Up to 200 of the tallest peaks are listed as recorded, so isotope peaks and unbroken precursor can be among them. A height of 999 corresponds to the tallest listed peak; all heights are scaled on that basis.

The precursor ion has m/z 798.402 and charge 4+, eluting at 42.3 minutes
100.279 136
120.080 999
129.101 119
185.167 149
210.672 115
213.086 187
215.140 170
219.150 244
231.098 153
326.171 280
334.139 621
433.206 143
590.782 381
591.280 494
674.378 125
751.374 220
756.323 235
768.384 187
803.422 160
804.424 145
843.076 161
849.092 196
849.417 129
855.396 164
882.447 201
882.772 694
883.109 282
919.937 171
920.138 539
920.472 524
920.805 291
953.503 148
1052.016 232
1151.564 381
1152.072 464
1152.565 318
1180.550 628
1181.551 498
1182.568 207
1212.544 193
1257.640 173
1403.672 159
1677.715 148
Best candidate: ADFVLTEIAETEKLEPTEEELEEEIKR, 0.90
PTMs: none
Formula: C139H224N32O53
Theoretical neutral mass: 3189.5817 Da
Backbone bonds with an ion: 7 of 26
Protein match: Trigger factor (tig, A0A4P9CCH0)
Protein positions: 358-384
Taxon: Eubacterium maltosivorans
Measured neutral mass: 3189.579 Da
Peak annotations: 120.080 is imm F, 334.139 is b3, 920.138 is y23 3+, 920.472 is y23 3+ M+1, 1152.072 is y19 2+ M+1, 1151.564 is y19 2+, 1152.565 is y19 2+ M+2, 920.805 is y23 3+ M+2, 751.374 is y12 2+, 882.447 is y22 3+, 803.422 is y6, 804.424 is y6 M+1, 433.206 is b4, 674.378 is y5

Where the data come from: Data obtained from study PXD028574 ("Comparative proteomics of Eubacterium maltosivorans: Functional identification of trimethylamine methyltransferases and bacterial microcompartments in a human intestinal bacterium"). The sample under study is from Eubacterium maltosivorans. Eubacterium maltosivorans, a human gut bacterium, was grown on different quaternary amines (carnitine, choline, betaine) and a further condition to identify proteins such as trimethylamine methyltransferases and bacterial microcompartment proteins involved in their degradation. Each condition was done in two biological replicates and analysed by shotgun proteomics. Recorded for this sample: material: cells; medium: basal medium with 2.5 g/L peptone and 2.5 g/L yeast extract; time: late exponential phase. Digestion enzyme: trypsin. Fragmentation: HCD; instrument: Orbitrap Exploris 480.